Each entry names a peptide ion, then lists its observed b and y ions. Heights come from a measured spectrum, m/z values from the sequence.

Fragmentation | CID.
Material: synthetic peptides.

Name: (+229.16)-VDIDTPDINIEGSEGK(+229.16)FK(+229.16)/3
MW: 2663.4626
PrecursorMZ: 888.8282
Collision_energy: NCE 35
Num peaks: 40
329.239 5 b1
376.276 16 y1
440.805 3 y3++
444.266 35 b2
469.315 23 y4++
523.344 14 y2
533.837 4 y5++
557.350 8 b3
577.353 8 y6++
605.863 41 y7++
670.385 8 y8++
672.377 77 b4
726.927 13 y9++
773.424 47 b5
783.948 15 y10++
840.490 85 y11++
870.477 23 b6
880.602 5 y3
898.004 6 y12++
937.624 23 y4
946.530 38 y13++
985.504 41 b7
997.054 100 y14++
1054.567 14 y15++
1066.666 8 y5
1071.570 13 b16++
1098.588 8 b8
1111.109 52 y16++
1145.104 13 b17++
1153.698 11 y6
1168.623 10 y17++
1210.720 19 y7
1212.631 14 b9
1325.715 3 b10
1339.762 14 y8
1452.846 5 y9
1454.758 9 b11
1566.889 2 y10
1679.973 1 y11
1727.854 4 b14

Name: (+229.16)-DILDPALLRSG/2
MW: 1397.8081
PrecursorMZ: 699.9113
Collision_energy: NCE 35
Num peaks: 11
345.197 7 b1
458.281 5 b2
571.365 4 b3
686.392 88 b4
713.430 100 y7
828.457 3 y8
854.482 4 b6
941.541 4 y9
967.566 3 b7
1054.625 4 y10
1080.650 2 b8

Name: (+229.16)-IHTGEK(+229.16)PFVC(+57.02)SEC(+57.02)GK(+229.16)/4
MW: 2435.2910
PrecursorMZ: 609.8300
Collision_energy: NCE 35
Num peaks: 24
343.254 1 b1
361.689 3 y4++
376.276 15 y1
384.216 3 b5++
433.297 57 y2
480.313 7 b2
534.754 14 y7++
557.298 1 y10+++
581.361 2 b3
593.328 58 y3
600.313 3 y11+++
638.382 7 b4
656.815 9 y9++
668.674 100 b13+++
684.906 6 b8++
722.370 10 y4
734.440 30 b9++
767.425 1 b5
809.402 11 y5
814.455 11 b10++
835.444 4 y10++
857.971 11 b11++
922.492 15 b12++
969.433 4 y6

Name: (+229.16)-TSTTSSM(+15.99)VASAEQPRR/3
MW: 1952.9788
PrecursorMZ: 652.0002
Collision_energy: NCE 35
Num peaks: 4
278.669 100 y4++
620.345 100 b4
624.312 100 y11++
890.441 50 b15++

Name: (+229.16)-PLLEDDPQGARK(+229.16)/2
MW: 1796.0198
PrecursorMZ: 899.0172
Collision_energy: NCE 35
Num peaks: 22
376.276 6 y1
440.307 7 b2
443.277 9 y6++
500.790 2 y7++
553.391 7 b3
558.304 1 y8++
603.414 1 y3
660.435 3 y4
682.434 9 b4
711.383 2 b11++
735.909 1 y11++
788.494 1 y5
797.461 36 b5
885.547 100 y6
912.488 93 b6
1000.574 20 y7
1115.601 4 y8
1137.599 2 b8
1194.620 1 b9
1244.643 3 y9
1357.727 3 y10
1421.759 2 b11

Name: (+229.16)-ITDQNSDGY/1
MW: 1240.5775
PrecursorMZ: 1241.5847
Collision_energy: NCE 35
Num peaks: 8
444.302 3 b2
559.329 38 b3
687.387 8 b4
801.430 11 b5
888.462 8 b6
899.338 1 y8
1003.489 100 b7
1060.511 12 b8

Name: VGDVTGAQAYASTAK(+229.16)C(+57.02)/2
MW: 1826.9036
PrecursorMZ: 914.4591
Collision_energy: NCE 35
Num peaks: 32
272.124 2 b3
371.193 2 b4
472.240 5 b5
529.262 3 b6
536.306 27 y2
600.299 11 b7
607.344 31 y3
614.813 2 y9++
650.332 1 y10++
678.843 1 y11++
708.391 35 y4
728.357 23 b8
729.366 14 y12++
778.901 5 y13++
795.423 83 y5
799.394 31 b9
825.438 95 b15++
836.414 4 y14++
864.925 11 y15++
866.460 100 y6
962.458 23 b10
1029.524 94 y7
1033.495 30 b11
1100.561 69 y8
1120.527 8 b12
1221.575 4 b13
1228.619 44 y9
1292.612 8 b14
1299.656 10 y10
1356.678 26 y11
1457.726 10 y12
1671.821 2 y14

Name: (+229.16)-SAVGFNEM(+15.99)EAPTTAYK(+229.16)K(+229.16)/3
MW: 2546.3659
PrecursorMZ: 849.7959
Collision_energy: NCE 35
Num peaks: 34
317.202 6 b1
367.270 2 y2++
376.276 10 y1
388.239 13 b2
448.802 5 y3++
484.321 5 y4++
487.308 23 b3
534.845 5 y5++
544.329 12 b4
585.368 2 y6++
633.895 100 y7++
669.413 59 y8++
691.398 21 b5
733.534 17 y2
805.441 19 b6
807.452 12 y10++
871.974 4 y11++
896.597 25 y3
928.995 4 y12++
934.483 27 b7
967.634 15 y4
1002.529 3 y13++
1031.040 14 y14++
1068.682 10 y5
1080.574 9 y15++
1081.519 4 b8
1086.556 8 b16++
1116.093 7 y16++
1169.729 7 y6
1210.561 12 b9
1266.782 53 y7
1281.598 21 b10
1337.819 7 y8
1466.862 3 y9

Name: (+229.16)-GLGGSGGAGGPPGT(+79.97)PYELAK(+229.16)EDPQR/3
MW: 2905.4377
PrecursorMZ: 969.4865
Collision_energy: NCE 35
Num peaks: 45
400.276 62 b2
457.297 3 b3
501.283 2 y6++
514.319 2 b4
515.257 5 y4
536.801 4 y7++
593.343 6 y8++
601.351 5 b5
644.300 4 y5
657.864 8 y9++
658.372 9 b6
715.394 6 b7
739.396 4 y10++
786.431 11 b8
787.922 73 y11++
843.452 12 b9
878.429 4 y12++
900.474 31 b10
906.940 24 y13++
955.467 7 y14++
997.526 5 b11
1001.558 3 y6
1003.993 8 y15++
1032.504 6 y16++
1061.014 6 y17++
1072.595 4 y7
1094.579 4 b12
1096.533 4 y18++
1125.044 3 y19++
1132.080 5 b20++
1151.601 5 b13
1153.554 3 y20++
1185.679 3 y8
1196.601 14 b21++
1197.070 9 y21++
1225.581 3 y22++
1254.115 100 b22++
1302.641 1 b23++
1310.634 2 y24++
1314.721 2 y9
1332.615 3 b14
1366.670 6 b24++
1574.838 3 y11
1592.731 2 b16
1721.773 2 b17

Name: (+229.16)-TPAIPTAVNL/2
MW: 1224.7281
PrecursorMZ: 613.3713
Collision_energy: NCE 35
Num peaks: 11
246.145 36 y2
331.218 25 b1
345.213 10 y3
416.250 4 y4
499.308 78 b3
612.392 1 b4
727.435 4 y7
810.492 9 b6
881.529 28 b7
895.525 4 y9
980.598 100 b8